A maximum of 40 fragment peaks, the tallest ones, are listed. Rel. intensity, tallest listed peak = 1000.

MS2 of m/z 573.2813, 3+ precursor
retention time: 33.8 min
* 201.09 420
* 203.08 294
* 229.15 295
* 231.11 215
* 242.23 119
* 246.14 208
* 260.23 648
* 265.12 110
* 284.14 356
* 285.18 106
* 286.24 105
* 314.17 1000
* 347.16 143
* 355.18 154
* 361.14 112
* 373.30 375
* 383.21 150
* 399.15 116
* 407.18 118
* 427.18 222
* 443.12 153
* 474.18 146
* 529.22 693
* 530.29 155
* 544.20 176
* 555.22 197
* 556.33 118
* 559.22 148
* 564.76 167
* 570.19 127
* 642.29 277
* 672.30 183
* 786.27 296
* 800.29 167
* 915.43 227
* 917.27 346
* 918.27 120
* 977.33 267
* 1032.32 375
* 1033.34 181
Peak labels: 246.14: y(2), 361.14: y(3), 529.22: y(5), 265.12: y(5)(2+), 642.29: y(6), 314.17: b(3), 443.12: b(4), 977.33: b(8), 786.27: b(14)(2+), 229.15: y(2)-17, 530.29: y(5) M+1
Sequence: [Gln->pyro-Glu]-QSDEYKNEVLPADVK (confidence 99%)
PTMs: cyclisation to pyroglutamate on the N-terminus; Elemental formula: C75H116N18O28; Monoisotopic mass: 1716.8206 Da; Bond coverage: 8 of 14; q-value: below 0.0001; Stretches of unproven order: Q1-D3, Y5-E8, P11-A12

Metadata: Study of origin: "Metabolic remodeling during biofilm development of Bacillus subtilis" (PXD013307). Derived from Bacillus subtilis subsp. subtilis NCIB 3610 = ATCC 6051 = DSM 10. The sample: strain: NCIB 3610; material: pellicle biofilm cells; time: 28 h. Digestion of the proteins employed trypsin. Peptides were fragmented with HCD. Low-resolution MS/MS; allow 0.5 m/z on fragment masses.